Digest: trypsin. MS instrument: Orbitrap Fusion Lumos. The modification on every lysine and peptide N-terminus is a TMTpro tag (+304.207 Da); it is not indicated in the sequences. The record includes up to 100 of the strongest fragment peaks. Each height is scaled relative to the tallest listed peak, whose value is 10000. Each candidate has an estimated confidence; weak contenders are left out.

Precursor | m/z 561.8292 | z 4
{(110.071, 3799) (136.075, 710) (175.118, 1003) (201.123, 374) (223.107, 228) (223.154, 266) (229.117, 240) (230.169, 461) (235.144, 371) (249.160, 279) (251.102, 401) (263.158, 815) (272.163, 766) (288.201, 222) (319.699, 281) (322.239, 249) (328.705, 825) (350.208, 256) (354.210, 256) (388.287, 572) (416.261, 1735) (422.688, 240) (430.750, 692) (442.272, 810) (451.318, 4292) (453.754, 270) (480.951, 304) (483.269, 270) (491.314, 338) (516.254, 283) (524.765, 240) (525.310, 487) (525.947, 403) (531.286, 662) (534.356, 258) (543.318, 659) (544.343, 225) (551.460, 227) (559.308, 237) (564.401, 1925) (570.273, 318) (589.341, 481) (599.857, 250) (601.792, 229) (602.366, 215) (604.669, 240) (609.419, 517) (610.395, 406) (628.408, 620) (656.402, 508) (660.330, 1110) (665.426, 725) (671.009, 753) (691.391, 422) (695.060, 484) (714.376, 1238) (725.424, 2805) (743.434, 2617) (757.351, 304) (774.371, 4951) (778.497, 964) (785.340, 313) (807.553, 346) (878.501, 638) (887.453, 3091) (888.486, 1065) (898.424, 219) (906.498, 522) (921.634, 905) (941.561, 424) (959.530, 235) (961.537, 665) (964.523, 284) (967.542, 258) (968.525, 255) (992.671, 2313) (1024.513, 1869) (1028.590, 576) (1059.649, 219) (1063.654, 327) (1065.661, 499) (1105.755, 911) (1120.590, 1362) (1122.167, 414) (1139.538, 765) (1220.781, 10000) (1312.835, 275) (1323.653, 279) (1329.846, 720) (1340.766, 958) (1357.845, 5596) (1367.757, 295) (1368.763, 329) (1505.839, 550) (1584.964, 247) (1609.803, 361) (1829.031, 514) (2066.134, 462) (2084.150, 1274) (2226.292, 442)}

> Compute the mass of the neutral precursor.
2243.288 Da; that is (m/z − 1.00728) times 4.

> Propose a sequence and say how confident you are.
KALAIDHLNEDQLR
Probability: 0.99
Could also be: none close

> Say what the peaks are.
{"imm. H": 110.071, "y1+": 175.118, "ID-CO internal": 201.123, "ID internal": 229.117, "y2+": 288.201, "y3+": 416.261, "y4+": 531.286, "y9++": 570.273, "y5+": 660.330, "y6-NH3+": 757.351, "y6+": 774.371, "y7+": 887.453, "b3+": 921.634, "b4+": 992.671, "y8+": 1024.513, "b5+": 1105.755, "y9+": 1139.538, "b6+": 1220.781, "y11+": 1323.653, "a7+": 1329.846, "b7+": 1357.845, "b9+": 1584.964, "b11+": 1829.031}

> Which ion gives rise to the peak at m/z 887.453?
mz=887.453; ion=y7+; description=the last 7 residues (LNEDQLR), charge 1+

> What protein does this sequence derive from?
Troponin T, cardiac muscle (Tnnt2, P50752), residues 230 to 243.